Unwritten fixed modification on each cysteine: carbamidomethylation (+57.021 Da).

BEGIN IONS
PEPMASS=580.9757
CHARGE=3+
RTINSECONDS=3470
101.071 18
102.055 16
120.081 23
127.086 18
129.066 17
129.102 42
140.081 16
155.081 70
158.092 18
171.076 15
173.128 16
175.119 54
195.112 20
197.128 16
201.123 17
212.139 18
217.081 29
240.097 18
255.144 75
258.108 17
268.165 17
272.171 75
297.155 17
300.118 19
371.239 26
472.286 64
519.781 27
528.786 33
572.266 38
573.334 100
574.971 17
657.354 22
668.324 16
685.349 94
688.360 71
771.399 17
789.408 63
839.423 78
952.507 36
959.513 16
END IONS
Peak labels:
* 175.119 = y1
* 272.171 = y2
* 371.239 = y3
* 472.286 = y4
* 573.334 = y5
* 688.360 = y6
* 789.408 = y7
* 959.513 = y9
* 528.786 = y10++
* 572.266 = b5
* 685.349 = b6
* 839.423 = b8
* 952.507 = b9
* 158.092 = y1-NH3
* 255.144 = y2-NH3
* 771.399 = y7-H2O
* 519.781 = y10-H2O++
* 297.155 = b3-H2O
* 668.324 = b6-NH3
* 657.354 = a6
* 574.971 = parent-H2O+++
* 127.086 = int PG-CO
* 155.081 = int PG
* 173.128 = int TV-CO
* 197.128 = int VP
* 201.123 = int TV
* 217.081 = int TD
* 240.097 = int EQ-H2O
* 258.108 = int EQ
* 268.165 = int IPG
* 101.071 = Imm-Q
* 102.055 = Imm-E
Top candidate: KGEQEIPGLTDTTVPR
Certainty: 99%
Not ruled out: -
Share of listed intensity explained: 88%
Cleavages seen: 11 of 15
Taxon: Brugia malayi
Precursor neutral mass: 1739.905 Da

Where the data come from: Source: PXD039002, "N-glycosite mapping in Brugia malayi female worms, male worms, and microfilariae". The sample is from Brugia malayi. Experimental condition: material: microfilariae; time: microfilariae; treatment: PNGase F deglycosylation in 18O water; extract: total tryptic peptides (no enrichment). Proteins were digested with trypsin. Which instrument and fragmentation? Q Exactive and HCD.